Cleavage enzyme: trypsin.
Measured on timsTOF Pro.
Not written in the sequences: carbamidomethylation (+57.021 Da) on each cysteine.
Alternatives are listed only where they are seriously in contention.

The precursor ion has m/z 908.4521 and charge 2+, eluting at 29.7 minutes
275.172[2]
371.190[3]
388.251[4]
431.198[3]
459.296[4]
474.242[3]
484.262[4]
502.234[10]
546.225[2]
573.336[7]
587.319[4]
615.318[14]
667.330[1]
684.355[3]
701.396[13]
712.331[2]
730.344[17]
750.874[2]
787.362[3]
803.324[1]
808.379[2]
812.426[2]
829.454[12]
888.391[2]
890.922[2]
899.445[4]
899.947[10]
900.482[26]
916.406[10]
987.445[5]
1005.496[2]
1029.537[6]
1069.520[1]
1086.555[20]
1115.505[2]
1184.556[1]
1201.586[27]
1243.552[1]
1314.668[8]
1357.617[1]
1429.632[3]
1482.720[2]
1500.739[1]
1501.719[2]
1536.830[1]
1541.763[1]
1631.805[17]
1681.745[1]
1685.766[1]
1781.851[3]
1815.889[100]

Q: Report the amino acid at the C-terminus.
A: Lysine, written K.

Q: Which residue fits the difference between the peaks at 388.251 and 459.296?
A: gap=71.045; residue=alanine (A); residue mass=71.037

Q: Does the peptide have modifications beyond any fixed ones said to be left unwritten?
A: No.

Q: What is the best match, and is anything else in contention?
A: ALMDALDGEAQQNALQK
Estimated probability: 99%

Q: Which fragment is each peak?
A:
  275.172 y2 +QK
  388.251 y3 +L
  459.296 y4 +A
  573.336 y5 +N
  701.396 y6 +Q
  829.454 y7 +Q
  900.482 y8 +A
  1029.537 y9 +E
  1086.555 y10 +G
  1201.586 y11 +D
  1314.668 y12 +L
  1500.739 y14 +DA
  750.874 y14++
  431.198 b4
  502.234 b5 +A
  615.318 b6 +L
  730.344 b7 +D
  787.362 b8 +G
  916.406 b9 +E
  987.445 b10 +A
  1115.505 b11 +Q
  1243.552 b12 +Q
  1357.617 b13 +N
  812.426 y7-NH3
  1069.520 y10-NH3
  1184.556 y11-NH3
  1482.720 y14-H2O
  712.331 b7-H2O
  474.242 a5
  587.319 a6
  899.445 precursor-H2O++
  899.947 precursor-NH3++
  1815.889 precursor

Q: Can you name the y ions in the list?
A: y2, y3, y4, y5, y6, y7, y8, y9, y10, y11, y12 and y14.

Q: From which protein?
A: Uncharacterized protein (L917_07008, W2LCP9), residues 1259 to 1275 (other genes whose proteins hold it: 4).

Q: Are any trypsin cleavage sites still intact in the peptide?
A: No site was missed.

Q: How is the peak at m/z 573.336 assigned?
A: m/z 573.336 is assigned as y5, that is, the last 5 residues (NALQK), charge 1+.